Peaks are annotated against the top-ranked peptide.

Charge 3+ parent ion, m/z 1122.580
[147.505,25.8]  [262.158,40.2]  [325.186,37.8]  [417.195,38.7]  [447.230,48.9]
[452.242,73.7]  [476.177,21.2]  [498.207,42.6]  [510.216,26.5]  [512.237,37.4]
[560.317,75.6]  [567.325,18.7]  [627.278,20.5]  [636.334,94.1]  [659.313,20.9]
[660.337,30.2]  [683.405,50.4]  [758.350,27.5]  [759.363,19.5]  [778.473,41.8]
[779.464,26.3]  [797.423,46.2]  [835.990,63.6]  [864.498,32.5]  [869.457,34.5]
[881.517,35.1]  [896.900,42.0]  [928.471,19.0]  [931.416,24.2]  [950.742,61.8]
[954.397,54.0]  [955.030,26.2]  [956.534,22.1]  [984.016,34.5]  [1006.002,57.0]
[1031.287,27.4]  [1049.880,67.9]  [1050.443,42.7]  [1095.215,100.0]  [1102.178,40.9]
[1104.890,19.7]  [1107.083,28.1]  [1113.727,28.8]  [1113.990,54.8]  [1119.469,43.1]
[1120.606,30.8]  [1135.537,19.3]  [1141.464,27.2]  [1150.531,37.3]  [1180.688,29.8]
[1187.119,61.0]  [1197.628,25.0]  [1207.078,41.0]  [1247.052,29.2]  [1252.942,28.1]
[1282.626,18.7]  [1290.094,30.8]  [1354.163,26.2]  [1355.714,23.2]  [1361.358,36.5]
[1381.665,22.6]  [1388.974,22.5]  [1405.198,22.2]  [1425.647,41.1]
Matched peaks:
447.230	y3+ +WNK
560.317	y4+ +L
1135.537	y9+
1282.626	y10+ +F
1381.665	y11+ +V
683.405	b7+
778.473	b8-H2O+
779.464	b8-NH3+
Leading candidate: VILNAATLTGAMDVALGSGATGVFTNSSWLWNK
Probability correct: 0.60
Next best: another sequence or form [0.40]

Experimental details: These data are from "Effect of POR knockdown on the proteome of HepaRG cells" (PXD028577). Sample: Homo sapiens. Proteomic effects of CRISPR/Cas9-mediated POR knockdown in the human hepatic cell line HepaRG were studied. Two independent POR knockdown lines were compared with a vector control line using label-free LC-MS/MS, with three biological replicates each. Protease: trypsin. Instrument | 6550 iFunnel Q-TOF LC/MS.